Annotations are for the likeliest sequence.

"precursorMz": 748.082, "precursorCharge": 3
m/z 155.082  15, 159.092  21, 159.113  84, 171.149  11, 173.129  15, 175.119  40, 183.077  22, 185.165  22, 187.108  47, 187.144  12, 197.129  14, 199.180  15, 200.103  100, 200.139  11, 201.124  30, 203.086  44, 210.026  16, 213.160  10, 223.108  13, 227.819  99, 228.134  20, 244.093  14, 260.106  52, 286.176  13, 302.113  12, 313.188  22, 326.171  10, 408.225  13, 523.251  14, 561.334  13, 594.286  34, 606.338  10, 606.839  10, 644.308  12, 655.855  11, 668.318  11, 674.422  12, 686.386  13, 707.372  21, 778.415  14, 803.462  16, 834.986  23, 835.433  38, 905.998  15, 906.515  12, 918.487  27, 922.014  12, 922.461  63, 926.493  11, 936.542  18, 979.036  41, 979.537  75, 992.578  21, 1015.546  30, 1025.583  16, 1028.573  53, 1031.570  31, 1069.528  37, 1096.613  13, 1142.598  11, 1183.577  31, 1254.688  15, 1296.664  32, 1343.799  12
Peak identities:
mz,ion
175.119,y1
561.334,y5
674.422,y6
803.462,y7
918.487,y8
1031.570,y9
979.036,y16^2+
1028.573,y17^2+
187.108,b2
286.176,b3
936.542,b8
606.338,b10^2+
1142.598,y10-17
159.113,a2
606.839,b10^2+ isotope
979.537,y16^2+ isotope
Potential peptides:
* SVVFLRPHFQLDELSVSLR - 99%
Mods: none; Chemical formula: C103H164N28O28; Calculated monoisotopic mass: 2241.2270 Da; Share of listed intensity explained: 31%; Bonds covered: 9 of 18; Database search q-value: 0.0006; Neutral mass: 2241.224 Da; Stretches of unproven order: S1-V2, F4-H8, F9-Q10, S15-L18
Probable co-eluting peptide: AQLNFSGAIADNFK (2+), giving b2 200.103, b3 313.188, y3 408.225, y4 523.251, y5 594.286, y6 707.372, y7 778.415, y8 835.433, y9 922.461, y10 1069.528, y11 1183.577, y12 1296.664

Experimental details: The proteins had been digested by trypsin. The measurements were made on Orbitrap Exploris 240.